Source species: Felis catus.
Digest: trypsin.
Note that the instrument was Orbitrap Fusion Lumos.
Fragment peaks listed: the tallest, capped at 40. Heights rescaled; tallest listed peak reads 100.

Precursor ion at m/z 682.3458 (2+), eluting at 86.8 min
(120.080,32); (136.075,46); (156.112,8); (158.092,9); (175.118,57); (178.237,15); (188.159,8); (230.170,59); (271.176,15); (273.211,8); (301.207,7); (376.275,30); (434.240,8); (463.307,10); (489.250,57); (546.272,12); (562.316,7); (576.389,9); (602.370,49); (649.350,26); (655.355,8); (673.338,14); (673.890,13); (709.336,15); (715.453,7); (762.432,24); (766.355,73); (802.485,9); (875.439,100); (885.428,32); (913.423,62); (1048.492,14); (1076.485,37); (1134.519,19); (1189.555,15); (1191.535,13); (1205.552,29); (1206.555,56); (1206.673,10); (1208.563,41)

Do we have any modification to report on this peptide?
Yes. Modification entry: a TMT 6/10/11-plex tag on the N-terminus and deamidation on N3.

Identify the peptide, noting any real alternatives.
[TMT6plex]-GSN[Deamidated]GYGFYLR
Confidence: firm, 99%
Lower-ranked matches: none found

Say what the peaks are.
120.08: imm(F)
136.08: imm(Y)
158.09: y1-NH3
175.12: y1
230.17: whole tag
271.18: y2-NH3
434.24: y3-NH3
489.25: b3
546.27: b4
655.36: y5
673.34: prec-H2O²⁺
709.34: b5
766.36: b6
875.44: y7
885.43: a7
913.42: b7
1048.49: a8
1076.49: b8

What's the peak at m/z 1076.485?
m/z 1076.485 corresponds to b8, i.e. the first 8 residues (GSNGYGFY), charge 1+.

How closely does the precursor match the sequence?
Error 0.0 ppm vs. calculated m/z 682.3458.

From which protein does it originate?
PDZ domain-containing protein (PDZK1, A0ABI7ZKX1), residues 324 to 333.

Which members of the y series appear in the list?
y1, y5 and y7.